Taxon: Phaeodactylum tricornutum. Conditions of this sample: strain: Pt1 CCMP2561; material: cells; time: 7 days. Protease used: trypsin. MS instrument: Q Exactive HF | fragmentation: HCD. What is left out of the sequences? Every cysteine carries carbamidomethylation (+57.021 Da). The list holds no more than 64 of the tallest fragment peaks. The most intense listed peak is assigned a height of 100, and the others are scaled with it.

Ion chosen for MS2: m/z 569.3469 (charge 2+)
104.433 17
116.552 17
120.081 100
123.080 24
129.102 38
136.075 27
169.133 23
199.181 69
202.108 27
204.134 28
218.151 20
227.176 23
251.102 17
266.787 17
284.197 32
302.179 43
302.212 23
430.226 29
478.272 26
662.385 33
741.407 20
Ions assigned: y1-H2O at 129.10, a2 at 199.18, y2 at 204.13, b2 at 227.18, b3 at 284.20, y4 at 430.23, y7 at 741.41
Peptide: ILGLPITPEGK (prob. 0.99)
Error: -1.1 ppm; Intensity explained: 37%; Cleavages seen: 5 of 10; Neutral mass: 1136.679 Da; Order not shown by the fragments: P5-T7, P8-E9, G10-K11